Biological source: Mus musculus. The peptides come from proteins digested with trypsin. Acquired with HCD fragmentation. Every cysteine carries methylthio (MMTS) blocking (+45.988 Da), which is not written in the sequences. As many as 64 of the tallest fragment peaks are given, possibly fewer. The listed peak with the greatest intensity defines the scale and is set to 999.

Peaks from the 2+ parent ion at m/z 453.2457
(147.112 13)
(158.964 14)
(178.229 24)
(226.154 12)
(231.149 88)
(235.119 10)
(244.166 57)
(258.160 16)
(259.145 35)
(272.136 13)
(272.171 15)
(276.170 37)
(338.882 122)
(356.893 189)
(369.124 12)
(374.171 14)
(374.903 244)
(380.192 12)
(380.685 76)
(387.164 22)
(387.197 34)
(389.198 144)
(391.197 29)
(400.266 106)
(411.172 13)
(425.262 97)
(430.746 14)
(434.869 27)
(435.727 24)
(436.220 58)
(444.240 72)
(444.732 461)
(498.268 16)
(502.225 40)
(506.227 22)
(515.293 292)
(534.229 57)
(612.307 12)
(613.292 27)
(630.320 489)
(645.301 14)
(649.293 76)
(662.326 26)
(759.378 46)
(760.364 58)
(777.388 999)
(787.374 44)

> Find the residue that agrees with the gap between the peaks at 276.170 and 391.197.
A residue mass of 115.027, that of aspartate (D), matches the observed gap of 115.027.

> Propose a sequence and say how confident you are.
#1 KFDDRPK [99%]

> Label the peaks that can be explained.
147.112 y1; 226.154 y2-H2O; 244.166 y2; 258.160 b2-H2O; 259.145 b2-NH3; 272.136 int(DR); 276.170 b2; 374.171 b3-NH3; 380.192 b6^2; 380.685 y6-NH3^2; 387.164 int(DDR); 389.198 y6^2; 391.197 b3; 400.266 y3; 444.240 parent-H2O^2; 444.732 parent-NH3^2; 498.268 y4-NH3; 506.227 b4; 515.293 y4; 534.229 int(FDDR); 612.307 y5-H2O; 613.292 y5-NH3; 630.320 y5; 645.301 b5-NH3; 662.326 b5; 759.378 b6; 760.364 y6-NH3; 777.388 y6

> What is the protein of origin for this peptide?
FMR1-interacting protein NUFIP2 (Nufip2, Q5F2E7), residues 314 to 320.

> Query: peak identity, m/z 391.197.
The annotation at m/z 391.197 is b3, which stands for the first 3 residues (KFD), charge 1+.

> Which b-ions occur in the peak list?
b2, b3, b4, b5 and b6.